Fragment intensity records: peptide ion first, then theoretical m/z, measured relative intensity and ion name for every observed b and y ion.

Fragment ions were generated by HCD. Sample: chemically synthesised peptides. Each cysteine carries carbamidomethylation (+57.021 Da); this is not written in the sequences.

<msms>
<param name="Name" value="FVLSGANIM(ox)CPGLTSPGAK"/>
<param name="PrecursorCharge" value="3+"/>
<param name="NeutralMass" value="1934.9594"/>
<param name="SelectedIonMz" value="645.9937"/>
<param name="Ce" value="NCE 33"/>
<ms2>
<peak MZ="147.113" I="27" assignment="y1"/>
<peak MZ="218.150" I="20" assignment="y2"/>
<peak MZ="247.144" I="48" assignment="b2"/>
<peak MZ="275.171" I="7" assignment="y3"/>
<peak MZ="360.228" I="6" assignment="b3"/>
<peak MZ="372.224" I="70" assignment="y4"/>
<peak MZ="414.235" I="21" assignment="y9 2+"/>
<peak MZ="459.256" I="28" assignment="y5"/>
<peak MZ="560.304" I="29" assignment="y6"/>
<peak MZ="575.319" I="7" assignment="b6"/>
<peak MZ="673.388" I="11" assignment="y7"/>
<peak MZ="689.362" I="16" assignment="b7"/>
<peak MZ="730.409" I="32" assignment="y8"/>
<peak MZ="802.446" I="9" assignment="b8"/>
<peak MZ="827.462" I="100" assignment="y9"/>
<peak MZ="949.481" I="9" assignment="b9"/>
</ms2>
</msms>

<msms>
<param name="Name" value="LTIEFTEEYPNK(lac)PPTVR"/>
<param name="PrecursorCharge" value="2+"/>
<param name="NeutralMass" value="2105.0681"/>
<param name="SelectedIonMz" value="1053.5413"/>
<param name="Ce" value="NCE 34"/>
<ms2>
<peak MZ="175.119" I="18" assignment="y1"/>
<peak MZ="215.139" I="22" assignment="b2"/>
<peak MZ="274.187" I="3" assignment="y2"/>
<peak MZ="328.223" I="2" assignment="b3"/>
<peak MZ="375.235" I="1" assignment="y3"/>
<peak MZ="457.266" I="5" assignment="b4"/>
<peak MZ="472.288" I="7" assignment="y4"/>
<peak MZ="490.780" I="1" assignment="y8 2+"/>
<peak MZ="569.341" I="75" assignment="y5"/>
<peak MZ="604.334" I="1" assignment="b5"/>
<peak MZ="769.457" I="7" assignment="y6"/>
<peak MZ="883.500" I="6" assignment="y7"/>
<peak MZ="980.552" I="100" assignment="y8"/>
<peak MZ="1143.616" I="40" assignment="y9"/>
<peak MZ="1272.658" I="22" assignment="y10"/>
<peak MZ="1401.701" I="16" assignment="y11"/>
<peak MZ="1502.749" I="21" assignment="y12"/>
<peak MZ="1649.817" I="11" assignment="y13"/>
<peak MZ="1778.859" I="3" assignment="y14"/>
</ms2>
</msms>

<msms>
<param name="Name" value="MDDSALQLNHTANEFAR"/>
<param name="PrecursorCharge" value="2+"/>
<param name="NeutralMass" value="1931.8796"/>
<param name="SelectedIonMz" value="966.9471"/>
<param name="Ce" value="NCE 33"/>
<ms2>
<peak MZ="175.119" I="56" assignment="y1"/>
<peak MZ="246.156" I="6" assignment="y2"/>
<peak MZ="247.075" I="12" assignment="b2"/>
<peak MZ="362.102" I="21" assignment="b3"/>
<peak MZ="393.224" I="19" assignment="y3"/>
<peak MZ="449.134" I="16" assignment="b4"/>
<peak MZ="473.230" I="7" assignment="y8 2+"/>
<peak MZ="520.171" I="28" assignment="b5"/>
<peak MZ="633.255" I="10" assignment="b6"/>
<peak MZ="636.310" I="19" assignment="y5"/>
<peak MZ="650.823" I="6" assignment="y11 2+"/>
<peak MZ="707.347" I="50" assignment="y6"/>
<peak MZ="707.365" I="50" assignment="y12 2+"/>
<peak MZ="761.313" I="9" assignment="b7"/>
<peak MZ="786.400" I="14" assignment="y14 2+"/>
<peak MZ="808.395" I="60" assignment="y7"/>
<peak MZ="843.913" I="9" assignment="y15 2+"/>
<peak MZ="901.427" I="7" assignment="y16 2+"/>
<peak MZ="945.454" I="60" assignment="y8"/>
<peak MZ="1059.497" I="100" assignment="y9"/>
<peak MZ="1172.581" I="98" assignment="y10"/>
<peak MZ="1300.639" I="71" assignment="y11"/>
<peak MZ="1413.723" I="32" assignment="y12"/>
</ms2>
</msms>